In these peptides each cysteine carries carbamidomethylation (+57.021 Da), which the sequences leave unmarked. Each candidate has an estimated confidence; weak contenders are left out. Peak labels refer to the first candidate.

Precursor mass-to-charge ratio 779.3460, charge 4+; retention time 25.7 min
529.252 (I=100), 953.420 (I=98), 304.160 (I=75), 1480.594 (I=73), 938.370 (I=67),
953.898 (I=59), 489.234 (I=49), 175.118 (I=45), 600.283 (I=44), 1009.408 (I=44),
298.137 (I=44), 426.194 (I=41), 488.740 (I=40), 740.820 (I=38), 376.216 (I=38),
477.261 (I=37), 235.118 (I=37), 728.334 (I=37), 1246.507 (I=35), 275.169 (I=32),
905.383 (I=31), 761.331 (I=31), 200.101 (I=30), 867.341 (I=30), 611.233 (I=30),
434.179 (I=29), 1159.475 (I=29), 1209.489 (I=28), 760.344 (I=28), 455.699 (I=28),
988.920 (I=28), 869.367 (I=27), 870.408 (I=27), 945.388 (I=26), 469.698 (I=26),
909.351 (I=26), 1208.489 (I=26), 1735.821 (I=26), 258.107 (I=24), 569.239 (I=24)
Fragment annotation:
- 175.118: y1
- 258.107: DAA internal
- 298.137: PAE internal
- 426.194: PAEQ internal
- 434.179: b9 2+
- 469.698: b10 2+
- 529.252: y4
- 569.239: b12 2+
- 600.283: y5
- 611.233: PHSSSD internal
- 728.334: y6
- 740.820: y14 2+
- 761.331: y30 4+
- 867.341: b9
- 869.367: y16 2+
- 870.408: y8
- 938.370: b10
- 953.420: y18 2+
- 988.920: y19 2+
- 1009.408: b11
Top candidate: AGQPHSSSDAAQAPAEQPHSSSDAAQAPCPR via the M+1 peak (fairly confident, 85%) / AGQPHSSSDAAQ(deam)APAEQPHSSSDAAQAPCPR (doubtful, 5%)
Intensity explained: 53%
Cleavages seen: 13 of 30
Protein match: DNA-3-methyladenine glycosylase (MPG, P29372)
Position in protein: 28-58
Measured neutral mass: 3113.355 Da (M+1 peak)
Residues whose order the peaks leave open: G2-D9, P14-A15, E16-Q17, P18-D23, P28-P30

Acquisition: Origin (species): Homo sapiens. Sample conditions: clinical group: histologically normal; time: adult; material: ovary; extract: basic reversed-phase peptide fractionation; method: basic reversed-phase fractionation, LTQ Orbitrap Elite; fraction: 13. Protein digestion was performed with trypsin. MS/MS fragmentation: HCD.